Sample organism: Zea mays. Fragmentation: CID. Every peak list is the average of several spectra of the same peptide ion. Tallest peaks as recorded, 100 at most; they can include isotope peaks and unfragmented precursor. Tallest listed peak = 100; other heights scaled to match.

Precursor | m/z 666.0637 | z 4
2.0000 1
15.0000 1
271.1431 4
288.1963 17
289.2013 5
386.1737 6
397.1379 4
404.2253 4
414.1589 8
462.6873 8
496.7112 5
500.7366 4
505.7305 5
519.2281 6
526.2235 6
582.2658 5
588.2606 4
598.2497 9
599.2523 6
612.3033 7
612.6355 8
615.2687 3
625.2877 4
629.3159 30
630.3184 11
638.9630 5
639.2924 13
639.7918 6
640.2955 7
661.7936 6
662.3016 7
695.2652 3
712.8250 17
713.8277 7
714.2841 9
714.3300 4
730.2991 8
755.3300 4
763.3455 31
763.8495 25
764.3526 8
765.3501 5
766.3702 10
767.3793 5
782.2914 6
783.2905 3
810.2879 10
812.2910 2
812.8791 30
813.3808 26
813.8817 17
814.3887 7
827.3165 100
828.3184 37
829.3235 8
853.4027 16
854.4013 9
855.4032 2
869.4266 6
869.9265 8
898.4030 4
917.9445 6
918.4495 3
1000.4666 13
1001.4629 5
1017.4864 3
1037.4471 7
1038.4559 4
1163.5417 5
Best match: NRDPDDNPLVTFNYFSHPEDLR
ID confidence: firm
Close rivals: none close
Mods: none
Matched intensity: 86%
Order taken from the database: N1-R2, P4-D5, D6-N7, P18-D20, L21-R22
Annotated peaks:
827.3165 → b7
828.3184 → b7+i
763.3455 → y12^2
629.3159 → y5
812.8791 → y13^2
813.3808 → y13^2+i
763.8495 → y12^2+i
712.8250 → y11^2
288.1963 → y2
813.8817 → y13^2+2i
853.4027 → y7
639.2924 → y10^2
1000.4666 → y8
630.3184 → y5+i
810.2879 → b7-17
766.3702 → y6
598.2497 → b5
854.4013 → y7+i
612.6355 → y15^3+i
829.3235 → b7+2i
764.3526 → y12^2+2i
869.9265 → y14^2+i
414.1589 → b7^2
462.6873 → b8^2
640.2955 → y10^2+2i
1037.4471 → b9
814.3887 → y13^2+3i
612.3033 → y15^3
661.7936 → prec-17^4
639.7918 → y10^2+i
386.1737 → b3
519.2281 → b9^2
599.2523 → b5+i
917.9445 → y15^2
526.2235 → int. TFNY
869.4266 → y14^2
767.3793 → y6+i
582.2658 → y9^2
1001.4629 → y8+i
1163.5417 → y9
289.2013 → y2+i
271.1431 → b2
1038.4559 → b9+i
500.7366 → y8^2
695.2652 → b6-18
918.4495 → y15^2+i
855.4032 → y7+2i